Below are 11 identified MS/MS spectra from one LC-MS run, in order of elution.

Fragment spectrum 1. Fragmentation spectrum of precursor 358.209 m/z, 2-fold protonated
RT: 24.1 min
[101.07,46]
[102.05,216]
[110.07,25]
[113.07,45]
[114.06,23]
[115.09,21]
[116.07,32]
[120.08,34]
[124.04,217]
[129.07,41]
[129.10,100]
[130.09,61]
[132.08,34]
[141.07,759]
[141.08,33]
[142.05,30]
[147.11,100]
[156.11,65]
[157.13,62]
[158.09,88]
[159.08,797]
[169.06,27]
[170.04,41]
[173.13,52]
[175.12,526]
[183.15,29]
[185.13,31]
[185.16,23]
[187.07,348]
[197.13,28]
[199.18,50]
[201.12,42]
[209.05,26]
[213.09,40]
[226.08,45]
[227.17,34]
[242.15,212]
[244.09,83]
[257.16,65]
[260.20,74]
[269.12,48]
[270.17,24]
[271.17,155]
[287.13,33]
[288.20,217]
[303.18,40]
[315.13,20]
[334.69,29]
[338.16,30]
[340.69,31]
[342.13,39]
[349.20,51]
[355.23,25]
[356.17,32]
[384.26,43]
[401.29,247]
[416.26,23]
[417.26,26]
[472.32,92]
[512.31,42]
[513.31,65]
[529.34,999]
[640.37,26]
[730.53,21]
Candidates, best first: {"GEGALLR": "85%", "GEGAILR": "15%"}
Modifications: none | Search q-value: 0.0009 | Observed mass: 714.403 Da
Peak assignments for the leading candidate: [(101.07, "GA-CO internal"), (102.05, "imm E"), (129.07, "GA internal"), (157.13, "AL-CO internal"), (158.09, "y1-NH3"), (159.08, "a2"), (169.06, "b2-H2O"), (175.12, "y1"), (185.13, "AL internal"), (187.07, "b2"), (199.18, "LL-CO internal"), (226.08, "b3-H2O"), (227.17, "LL internal"), (242.15, "GAL internal"), (244.09, "b3"), (271.17, "y2-NH3"), (287.13, "a4"), (288.20, "y2"), (315.13, "b4"), (349.20, "prec-H2O^2"), (355.23, "GALL internal"), (384.26, "y3-NH3"), (401.29, "y3"), (472.32, "y4"), (512.31, "y5-NH3"), (529.34, "y5"), (640.37, "y6-H2O")]

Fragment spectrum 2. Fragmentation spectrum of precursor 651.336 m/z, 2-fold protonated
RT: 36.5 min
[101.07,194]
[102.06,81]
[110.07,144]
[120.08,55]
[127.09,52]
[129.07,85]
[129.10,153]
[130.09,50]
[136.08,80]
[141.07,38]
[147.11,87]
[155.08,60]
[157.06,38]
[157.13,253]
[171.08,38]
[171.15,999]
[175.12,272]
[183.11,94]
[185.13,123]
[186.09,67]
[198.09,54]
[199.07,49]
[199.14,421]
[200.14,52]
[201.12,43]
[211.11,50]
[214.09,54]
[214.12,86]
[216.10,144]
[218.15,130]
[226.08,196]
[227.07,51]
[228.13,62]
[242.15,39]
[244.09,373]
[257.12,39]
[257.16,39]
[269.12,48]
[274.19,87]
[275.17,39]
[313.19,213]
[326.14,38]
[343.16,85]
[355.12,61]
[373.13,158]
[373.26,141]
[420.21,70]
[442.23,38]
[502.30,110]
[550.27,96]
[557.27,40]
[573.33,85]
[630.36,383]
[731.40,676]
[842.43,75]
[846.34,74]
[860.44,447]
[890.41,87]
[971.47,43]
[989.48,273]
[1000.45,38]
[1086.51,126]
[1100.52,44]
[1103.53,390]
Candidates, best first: {"VVNEETGAEVVR": "99%"}
Modifications: none | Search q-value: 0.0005 | Observed mass: 1300.657 Da
Peak assignments: [(101.07, "GA-CO internal"), (102.06, "imm E"), (129.07, "GA internal"), (171.15, "a2"), (175.12, "y1"), (199.14, "b2"), (214.12, "VN internal"), (216.10, "NE-CO internal"), (226.08, "NE-H2O internal"), (244.09, "NE internal"), (257.16, "y2-NH3"), (274.19, "y2"), (313.19, "b3"), (343.16, "VNE internal"), (355.12, "NEE-H2O internal"), (373.13, "NEE internal"), (373.26, "y3"), (442.23, "b4"), (502.30, "y4"), (573.33, "y5"), (630.36, "y6"), (731.40, "y7"), (842.43, "y8-H2O"), (860.44, "y8"), (971.47, "y9-H2O"), (989.48, "y9"), (1086.51, "y10-NH3"), (1103.53, "y10")]

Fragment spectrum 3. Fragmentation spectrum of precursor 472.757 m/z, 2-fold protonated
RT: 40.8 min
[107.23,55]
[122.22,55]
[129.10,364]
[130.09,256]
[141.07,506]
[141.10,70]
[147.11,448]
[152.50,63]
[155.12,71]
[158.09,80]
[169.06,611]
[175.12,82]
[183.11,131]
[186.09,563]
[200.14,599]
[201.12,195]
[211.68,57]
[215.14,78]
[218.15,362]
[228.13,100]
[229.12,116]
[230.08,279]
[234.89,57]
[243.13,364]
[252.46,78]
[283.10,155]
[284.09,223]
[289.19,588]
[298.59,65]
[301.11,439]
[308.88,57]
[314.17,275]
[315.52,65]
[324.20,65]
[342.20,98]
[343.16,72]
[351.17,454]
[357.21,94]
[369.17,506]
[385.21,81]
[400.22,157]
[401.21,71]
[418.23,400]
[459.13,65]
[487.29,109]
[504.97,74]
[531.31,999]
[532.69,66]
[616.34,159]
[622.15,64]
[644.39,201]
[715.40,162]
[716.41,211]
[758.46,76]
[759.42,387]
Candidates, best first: {"ANDILEAAK": "99%"}
Modifications: none | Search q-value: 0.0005 | Observed mass: 943.499 Da
Peak assignments: [(129.10, "y1-H2O"), (130.09, "y1-NH3"), (147.11, "y1"), (158.09, "a2"), (169.06, "b2-NH3"), (186.09, "b2"), (200.14, "y2-H2O"), (201.12, "y2-NH3"), (215.14, "LE-CO internal"), (218.15, "y2"), (229.12, "DI internal"), (230.08, "ND internal"), (243.13, "LE internal"), (283.10, "b3-H2O"), (284.09, "b3-NH3"), (289.19, "y3"), (301.11, "b3"), (314.17, "LEA internal"), (342.20, "DIL internal"), (343.16, "NDI internal"), (385.21, "LEAA internal"), (400.22, "y4-H2O"), (401.21, "y4-NH3"), (418.23, "y4"), (531.31, "y5"), (644.39, "y6"), (759.42, "y7")]

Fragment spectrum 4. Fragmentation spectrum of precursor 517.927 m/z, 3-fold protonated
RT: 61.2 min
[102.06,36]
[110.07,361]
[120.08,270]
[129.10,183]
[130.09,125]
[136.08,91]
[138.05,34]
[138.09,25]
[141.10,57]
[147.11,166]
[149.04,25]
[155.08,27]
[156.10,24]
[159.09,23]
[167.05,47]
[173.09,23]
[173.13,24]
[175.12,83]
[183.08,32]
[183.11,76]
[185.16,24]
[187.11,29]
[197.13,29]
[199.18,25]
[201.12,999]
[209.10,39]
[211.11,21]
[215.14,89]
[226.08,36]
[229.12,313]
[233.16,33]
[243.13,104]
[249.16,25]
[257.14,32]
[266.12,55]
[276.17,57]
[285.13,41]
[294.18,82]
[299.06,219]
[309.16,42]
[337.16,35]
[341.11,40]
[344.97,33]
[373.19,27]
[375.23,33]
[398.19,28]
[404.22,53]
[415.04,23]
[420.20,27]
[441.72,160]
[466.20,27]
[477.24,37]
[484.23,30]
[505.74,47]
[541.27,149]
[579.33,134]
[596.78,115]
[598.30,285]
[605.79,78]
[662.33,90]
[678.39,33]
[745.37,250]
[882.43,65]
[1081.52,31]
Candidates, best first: {"DLLEAGAHFGHQTR": "99%"}
Modifications: none | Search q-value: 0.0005 | Observed mass: 1550.759 Da
Peak assignments: [(102.06, "imm E"), (110.07, "imm H"), (120.08, "imm F"), (175.12, "y1"), (201.12, "a2"), (209.10, "AH internal"), (211.11, "b2-H2O"), (215.14, "LE-CO internal"), (229.12, "b2"), (243.13, "LE internal"), (257.14, "HF-CO internal"), (266.12, "HQ internal"), (276.17, "y2"), (285.13, "HF internal"), (337.16, "AGAH internal"), (373.19, "y6^2"), (404.22, "y3"), (441.72, "y7^2"), (477.24, "y8^2"), (505.74, "y9^2"), (541.27, "y10^2"), (596.78, "y11-H2O^2"), (598.30, "y5"), (605.79, "y11^2"), (662.33, "y12^2"), (745.37, "y6"), (882.43, "y7"), (1081.52, "y10")]

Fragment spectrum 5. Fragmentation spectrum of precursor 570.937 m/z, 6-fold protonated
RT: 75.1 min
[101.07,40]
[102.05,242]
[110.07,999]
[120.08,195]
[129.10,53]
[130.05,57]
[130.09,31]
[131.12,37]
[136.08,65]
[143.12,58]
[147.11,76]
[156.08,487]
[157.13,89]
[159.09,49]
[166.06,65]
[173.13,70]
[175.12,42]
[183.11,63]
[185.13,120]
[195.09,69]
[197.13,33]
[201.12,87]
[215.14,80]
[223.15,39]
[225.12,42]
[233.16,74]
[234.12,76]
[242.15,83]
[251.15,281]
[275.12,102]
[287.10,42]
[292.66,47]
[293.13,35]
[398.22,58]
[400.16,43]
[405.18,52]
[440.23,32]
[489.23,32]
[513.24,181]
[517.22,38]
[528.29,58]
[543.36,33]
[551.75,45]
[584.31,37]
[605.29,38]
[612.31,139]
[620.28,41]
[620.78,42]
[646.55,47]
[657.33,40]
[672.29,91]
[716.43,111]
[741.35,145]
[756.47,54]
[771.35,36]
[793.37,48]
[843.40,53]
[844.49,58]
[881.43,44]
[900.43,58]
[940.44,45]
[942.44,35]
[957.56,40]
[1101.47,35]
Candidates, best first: {"LHFDVEVANIRDASDEELQHGHVHGAGGHHH": "90%"}
Modifications: none | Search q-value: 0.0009 | Observed mass: 3419.578 Da
Peak assignments: [(101.07, "imm Q"), (102.05, "imm E"), (110.07, "imm H"), (120.08, "imm F"), (156.08, "y1"), (195.09, "HG internal"), (223.15, "a2"), (242.15, "LQ internal"), (251.15, "b2"), (275.12, "y2-H2O"), (293.13, "y2"), (398.22, "b3"), (400.16, "HFD internal"), (405.18, "y8^2"), (513.24, "b4"), (551.75, "y11^2"), (612.31, "b5"), (620.28, "y12^2"), (620.78, "y12^2 M+1"), (672.29, "y7"), (741.35, "b6")]

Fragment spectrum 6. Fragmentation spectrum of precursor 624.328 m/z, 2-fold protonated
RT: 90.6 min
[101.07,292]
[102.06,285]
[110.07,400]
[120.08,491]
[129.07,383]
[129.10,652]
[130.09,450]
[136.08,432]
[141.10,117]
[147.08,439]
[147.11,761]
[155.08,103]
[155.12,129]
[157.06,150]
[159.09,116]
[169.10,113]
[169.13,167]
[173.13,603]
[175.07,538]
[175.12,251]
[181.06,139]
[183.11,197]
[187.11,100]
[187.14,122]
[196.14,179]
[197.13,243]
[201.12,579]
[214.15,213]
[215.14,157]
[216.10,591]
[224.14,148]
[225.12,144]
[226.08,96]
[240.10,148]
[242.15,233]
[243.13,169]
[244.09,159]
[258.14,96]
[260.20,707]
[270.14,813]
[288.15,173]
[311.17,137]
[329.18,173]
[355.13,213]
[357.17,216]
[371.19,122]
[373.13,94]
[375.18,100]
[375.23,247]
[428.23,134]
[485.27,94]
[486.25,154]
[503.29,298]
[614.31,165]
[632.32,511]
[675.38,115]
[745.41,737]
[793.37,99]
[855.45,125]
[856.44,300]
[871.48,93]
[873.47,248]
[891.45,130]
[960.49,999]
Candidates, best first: {"SSLSQLEQDLK": "99%"}
Modifications: none | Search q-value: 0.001 | Observed mass: 1246.641 Da
Peak assignments: [(101.07, "imm Q"), (102.06, "imm E"), (129.10, "y1-H2O"), (130.09, "y1-NH3"), (147.08, "a2"), (147.11, "y1"), (157.06, "b2-H2O"), (173.13, "SL-CO internal"), (175.07, "b2"), (183.11, "SL-H2O internal"), (201.12, "SL internal"), (214.15, "QL-CO internal"), (215.14, "LE-CO internal"), (216.10, "SQ internal"), (225.12, "LE-H2O internal"), (242.15, "QL internal"), (243.13, "LE internal"), (244.09, "QD internal"), (260.20, "y2"), (270.14, "b3-H2O"), (288.15, "b3"), (311.17, "LSQ-H2O internal"), (329.18, "LSQ internal"), (355.13, "EQD-H2O internal"), (357.17, "b4-H2O"), (371.19, "QLE internal"), (373.13, "EQD internal"), (375.18, "b4"), (375.23, "y3"), (428.23, "y7-H2O^2"), (485.27, "y4-H2O"), (486.25, "y4-NH3"), (503.29, "y4"), (614.31, "y5-H2O"), (632.32, "y5"), (745.41, "y6"), (855.45, "y7-H2O"), (856.44, "y7-NH3"), (873.47, "y7"), (960.49, "y8")]

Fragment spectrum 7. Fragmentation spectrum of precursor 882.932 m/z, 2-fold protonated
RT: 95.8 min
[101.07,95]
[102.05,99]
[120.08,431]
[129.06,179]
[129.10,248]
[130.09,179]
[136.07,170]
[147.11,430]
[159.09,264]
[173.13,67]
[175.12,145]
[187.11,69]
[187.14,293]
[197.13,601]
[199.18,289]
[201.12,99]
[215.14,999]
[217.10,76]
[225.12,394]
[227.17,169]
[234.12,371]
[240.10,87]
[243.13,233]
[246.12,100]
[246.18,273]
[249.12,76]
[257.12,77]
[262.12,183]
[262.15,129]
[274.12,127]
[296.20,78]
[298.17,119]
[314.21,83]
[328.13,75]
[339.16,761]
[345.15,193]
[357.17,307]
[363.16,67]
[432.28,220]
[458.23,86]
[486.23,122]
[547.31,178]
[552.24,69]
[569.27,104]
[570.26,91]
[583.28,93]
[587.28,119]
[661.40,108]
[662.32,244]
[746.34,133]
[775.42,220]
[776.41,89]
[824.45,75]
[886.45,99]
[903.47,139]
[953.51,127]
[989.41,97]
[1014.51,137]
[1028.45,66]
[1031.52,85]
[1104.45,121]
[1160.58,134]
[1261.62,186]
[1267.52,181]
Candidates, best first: {"EINFTEQQLDDSVVK": "99%"}
Modifications: none | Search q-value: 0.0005 | Observed mass: 1763.849 Da
Peak assignments: [(101.07, "imm Q"), (102.05, "a1"), (120.08, "imm F"), (129.10, "y1-H2O"), (130.09, "y1-NH3"), (147.11, "y1"), (187.11, "SV internal"), (215.14, "a2"), (225.12, "b2-H2O"), (234.12, "NF-CO internal"), (243.13, "b2"), (246.18, "y2"), (249.12, "FT internal"), (257.12, "QQ internal"), (262.12, "NF internal"), (339.16, "b3-H2O"), (345.15, "NFT-H2O internal"), (357.17, "b3"), (363.16, "NFT internal"), (432.28, "y4"), (486.23, "b4-H2O"), (547.31, "y5"), (587.28, "b5-H2O"), (775.42, "y7"), (886.45, "y8-NH3"), (903.47, "y8"), (1014.51, "y9-NH3"), (1160.58, "y10"), (1261.62, "y11")]

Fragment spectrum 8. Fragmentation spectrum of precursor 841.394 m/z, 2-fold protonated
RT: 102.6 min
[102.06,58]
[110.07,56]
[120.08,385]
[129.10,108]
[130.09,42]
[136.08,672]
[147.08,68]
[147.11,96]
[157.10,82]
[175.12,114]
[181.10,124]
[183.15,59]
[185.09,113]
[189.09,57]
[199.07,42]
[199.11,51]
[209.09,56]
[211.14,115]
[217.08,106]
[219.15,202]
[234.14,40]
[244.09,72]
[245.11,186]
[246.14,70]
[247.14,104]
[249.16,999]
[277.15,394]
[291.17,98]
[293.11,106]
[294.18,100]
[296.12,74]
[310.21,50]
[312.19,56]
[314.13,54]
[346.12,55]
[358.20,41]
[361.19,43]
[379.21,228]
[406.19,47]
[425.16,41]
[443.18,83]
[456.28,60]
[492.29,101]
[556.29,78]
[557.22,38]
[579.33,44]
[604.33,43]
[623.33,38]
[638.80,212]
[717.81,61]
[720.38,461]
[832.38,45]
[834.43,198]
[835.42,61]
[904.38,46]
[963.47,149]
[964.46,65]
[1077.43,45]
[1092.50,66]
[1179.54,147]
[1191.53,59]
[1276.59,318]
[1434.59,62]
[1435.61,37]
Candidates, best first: {"LYEPSEENPMLGFR": "99%"}
Modifications: none | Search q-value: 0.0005 | Observed mass: 1680.773 Da
Peak assignments: [(102.06, "imm E"), (120.08, "imm F"), (136.08, "imm Y"), (157.10, "PS-CO internal"), (175.12, "y1"), (185.09, "PS internal"), (189.09, "SE-CO internal"), (199.07, "SE-H2O internal"), (217.08, "SE internal"), (244.09, "EN internal"), (249.16, "a2"), (277.15, "b2"), (293.11, "YE internal"), (296.12, "EPS-H2O internal"), (314.13, "EPS internal"), (346.12, "SEE internal"), (379.21, "y3"), (406.19, "b3"), (443.18, "EPSE internal"), (492.29, "y4"), (557.22, "PSEEN internal"), (623.33, "y5"), (638.80, "y11^2"), (720.38, "y6"), (832.38, "prec-H2O^2"), (834.43, "y7"), (963.47, "y8"), (1092.50, "y9"), (1179.54, "y10"), (1276.59, "y11")]

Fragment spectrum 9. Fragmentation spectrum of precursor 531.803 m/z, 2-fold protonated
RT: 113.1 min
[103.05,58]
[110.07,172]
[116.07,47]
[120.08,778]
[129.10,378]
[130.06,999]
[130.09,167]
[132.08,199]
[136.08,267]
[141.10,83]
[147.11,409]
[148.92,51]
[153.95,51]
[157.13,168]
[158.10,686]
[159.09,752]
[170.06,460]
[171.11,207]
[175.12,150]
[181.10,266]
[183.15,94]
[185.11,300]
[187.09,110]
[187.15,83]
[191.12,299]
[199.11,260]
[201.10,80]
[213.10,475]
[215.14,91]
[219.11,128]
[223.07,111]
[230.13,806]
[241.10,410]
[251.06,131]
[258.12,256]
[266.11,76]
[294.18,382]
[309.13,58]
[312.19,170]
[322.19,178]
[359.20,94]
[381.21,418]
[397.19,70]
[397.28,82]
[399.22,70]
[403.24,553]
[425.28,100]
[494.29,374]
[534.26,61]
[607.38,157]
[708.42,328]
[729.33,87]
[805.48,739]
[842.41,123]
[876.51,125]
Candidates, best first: {"WAPTLLSFK": "99%"}
Modifications: none | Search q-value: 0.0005 | Observed mass: 1061.591 Da
Peak assignments: [(120.08, "imm F"), (129.10, "y1-H2O"), (130.09, "y1-NH3"), (147.11, "y1"), (159.09, "imm W"), (171.11, "PT-CO internal"), (181.10, "PT-H2O internal"), (199.11, "PT internal"), (215.14, "TL internal"), (230.13, "a2"), (258.12, "b2"), (294.18, "y2"), (312.19, "PTL internal"), (381.21, "y3"), (403.24, "y7^2"), (425.28, "PTLL internal"), (494.29, "y4"), (607.38, "y5"), (708.42, "y6"), (805.48, "y7"), (876.51, "y8")]

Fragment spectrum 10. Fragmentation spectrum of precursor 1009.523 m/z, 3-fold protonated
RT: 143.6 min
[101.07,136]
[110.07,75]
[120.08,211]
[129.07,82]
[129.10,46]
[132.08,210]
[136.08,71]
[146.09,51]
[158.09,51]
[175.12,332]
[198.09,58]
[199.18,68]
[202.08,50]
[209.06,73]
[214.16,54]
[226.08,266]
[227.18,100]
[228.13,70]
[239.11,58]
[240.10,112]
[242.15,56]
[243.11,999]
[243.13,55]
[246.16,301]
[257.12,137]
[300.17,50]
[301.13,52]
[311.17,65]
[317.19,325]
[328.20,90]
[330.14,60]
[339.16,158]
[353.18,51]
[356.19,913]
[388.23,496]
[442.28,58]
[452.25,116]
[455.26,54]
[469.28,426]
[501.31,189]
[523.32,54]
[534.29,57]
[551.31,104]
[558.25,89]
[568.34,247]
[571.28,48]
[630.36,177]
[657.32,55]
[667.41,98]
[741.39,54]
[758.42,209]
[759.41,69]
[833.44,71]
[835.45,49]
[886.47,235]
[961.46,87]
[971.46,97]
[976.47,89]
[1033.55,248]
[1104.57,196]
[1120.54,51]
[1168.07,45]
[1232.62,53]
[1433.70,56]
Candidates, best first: {"NQLLVVSDQQVQQLSNQAFQQEIAAAR": "99%"}
Modifications: none | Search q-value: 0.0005 | Observed mass: 3025.547 Da
Peak assignments: [(101.07, "imm Q"), (120.08, "imm F"), (158.09, "y1-NH3"), (175.12, "y1"), (199.18, "LL-CO internal"), (202.08, "SN internal"), (214.16, "QL-CO internal"), (226.08, "b2-NH3"), (227.18, "LL internal"), (228.13, "QV internal"), (242.15, "QL internal"), (243.11, "b2"), (243.13, "EI internal"), (246.16, "y2"), (257.12, "QQ internal"), (300.17, "y3-NH3"), (317.19, "y3"), (328.20, "a3"), (330.14, "SNQ internal"), (339.16, "b3-NH3"), (356.19, "b3"), (388.23, "y4"), (452.25, "b4-NH3"), (469.28, "b4"), (501.31, "y5"), (551.31, "b5-NH3"), (568.34, "b5"), (630.36, "y6"), (667.41, "b6"), (741.39, "y7-NH3"), (758.42, "y7"), (886.47, "y8"), (1104.57, "y10"), (1232.62, "y11")]

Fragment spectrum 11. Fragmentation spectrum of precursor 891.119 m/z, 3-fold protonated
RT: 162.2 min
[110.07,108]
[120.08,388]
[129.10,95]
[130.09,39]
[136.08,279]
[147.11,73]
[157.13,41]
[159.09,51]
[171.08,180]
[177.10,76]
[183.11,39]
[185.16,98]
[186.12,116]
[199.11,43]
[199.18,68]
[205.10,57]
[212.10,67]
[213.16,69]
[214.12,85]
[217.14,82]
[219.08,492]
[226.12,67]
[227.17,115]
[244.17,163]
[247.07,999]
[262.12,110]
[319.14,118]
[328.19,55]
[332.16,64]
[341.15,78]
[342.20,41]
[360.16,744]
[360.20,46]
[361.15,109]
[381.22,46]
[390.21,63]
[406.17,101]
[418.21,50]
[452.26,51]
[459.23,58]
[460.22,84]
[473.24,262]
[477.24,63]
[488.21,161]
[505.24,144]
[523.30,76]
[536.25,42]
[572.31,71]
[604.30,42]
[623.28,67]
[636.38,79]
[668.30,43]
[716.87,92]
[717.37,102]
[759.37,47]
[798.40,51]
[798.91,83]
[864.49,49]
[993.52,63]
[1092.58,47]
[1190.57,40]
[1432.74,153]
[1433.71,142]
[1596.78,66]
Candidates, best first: {"DMILVSGFNVYPNEVEEVLAAHPK": "99%"}
Modifications: none | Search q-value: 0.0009 | Observed mass: 2670.335 Da
Peak assignments: [(110.07, "imm H"), (120.08, "imm F"), (129.10, "y1-H2O"), (130.09, "y1-NH3"), (136.08, "imm Y"), (147.11, "y1"), (177.10, "GF-CO internal"), (185.16, "LV-CO internal"), (186.12, "NV-CO internal"), (199.18, "IL-CO internal"), (205.10, "GF internal"), (212.10, "PN internal"), (213.16, "LV internal"), (214.12, "NV internal"), (219.08, "a2"), (227.17, "IL internal"), (244.17, "y2"), (247.07, "b2"), (262.12, "FN internal"), (319.14, "GFN internal"), (332.16, "a3"), (341.15, "PNE internal"), (342.20, "EVL internal"), (360.16, "b3"), (381.22, "y3"), (406.17, "SGFN internal"), (418.21, "GFNV internal"), (452.26, "y4"), (473.24, "b4"), (523.30, "y5"), (572.31, "b5"), (636.38, "y6"), (716.87, "y13^2"), (717.37, "y13^2 M+1"), (798.40, "y14^2"), (798.91, "y14^2 M+1"), (864.49, "y8"), (993.52, "y9"), (1432.74, "y13")]

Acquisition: Enzyme: trypsin. Instrument used: Q Exactive. Fragmentation used: HCD.